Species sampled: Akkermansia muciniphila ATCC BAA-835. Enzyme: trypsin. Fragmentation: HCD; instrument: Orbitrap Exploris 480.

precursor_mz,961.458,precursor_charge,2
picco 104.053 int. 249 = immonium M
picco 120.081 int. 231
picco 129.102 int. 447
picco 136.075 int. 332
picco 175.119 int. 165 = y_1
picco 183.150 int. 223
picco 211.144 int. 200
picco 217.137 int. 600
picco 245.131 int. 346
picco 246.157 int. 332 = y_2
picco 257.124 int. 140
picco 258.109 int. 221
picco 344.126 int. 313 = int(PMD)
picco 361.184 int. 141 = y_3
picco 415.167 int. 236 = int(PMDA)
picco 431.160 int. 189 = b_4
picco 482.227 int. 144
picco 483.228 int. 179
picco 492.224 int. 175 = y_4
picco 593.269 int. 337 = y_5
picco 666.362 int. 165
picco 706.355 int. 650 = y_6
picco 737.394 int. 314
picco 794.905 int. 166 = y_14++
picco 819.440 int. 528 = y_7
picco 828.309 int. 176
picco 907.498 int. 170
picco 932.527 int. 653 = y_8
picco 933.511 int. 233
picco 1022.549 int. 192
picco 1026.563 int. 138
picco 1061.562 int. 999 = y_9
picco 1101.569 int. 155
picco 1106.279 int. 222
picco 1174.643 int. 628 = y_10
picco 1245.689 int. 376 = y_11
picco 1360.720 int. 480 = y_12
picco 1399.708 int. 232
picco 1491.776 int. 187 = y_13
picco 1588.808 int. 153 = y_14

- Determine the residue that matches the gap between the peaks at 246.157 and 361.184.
  The step is 115.027; aspartate (D) has residue mass 115.027 and matches it.

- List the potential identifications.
  MDSPMDALELLLTMDAR
P(correct): 99%